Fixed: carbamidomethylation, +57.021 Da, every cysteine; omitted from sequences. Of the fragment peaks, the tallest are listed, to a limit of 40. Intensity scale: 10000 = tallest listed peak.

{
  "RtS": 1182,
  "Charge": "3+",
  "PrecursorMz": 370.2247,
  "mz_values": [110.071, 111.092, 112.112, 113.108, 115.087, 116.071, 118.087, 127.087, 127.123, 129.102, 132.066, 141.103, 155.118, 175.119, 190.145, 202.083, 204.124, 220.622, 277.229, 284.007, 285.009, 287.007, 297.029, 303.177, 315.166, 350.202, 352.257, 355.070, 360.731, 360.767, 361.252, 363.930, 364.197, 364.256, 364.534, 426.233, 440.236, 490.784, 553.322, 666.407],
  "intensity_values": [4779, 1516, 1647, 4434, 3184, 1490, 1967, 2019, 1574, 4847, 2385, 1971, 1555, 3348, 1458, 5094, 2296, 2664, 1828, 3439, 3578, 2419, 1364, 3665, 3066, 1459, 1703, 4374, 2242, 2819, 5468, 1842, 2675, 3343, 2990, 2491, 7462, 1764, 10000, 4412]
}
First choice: KSNLIIHQR [firm]
Modifications: none | Molecular formula: C48H85N17O13 | Mass error: +0.9 ppm | Intensity explained: 36% | Organism: Homo sapiens | Precursor neutral mass: 1107.652 Da | Residues the ladder does not order: S2-L4
Fragment assignments: {"y1": 175.12, "y2": 303.18, "y3": 440.24, "y3^2": 220.62, "y4": 553.32, "y5": 666.41, "y8^2": 490.78, "b4-NH3": 426.23, "int(SNL)": 315.17, "Imm-H": 110.07}

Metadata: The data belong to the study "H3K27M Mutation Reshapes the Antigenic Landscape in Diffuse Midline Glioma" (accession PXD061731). The sample derives from Homo sapiens. The workflow contained no protease digestion step. The instrument in this experiment was Orbitrap Exploris 480; ions were fragmented by HCD.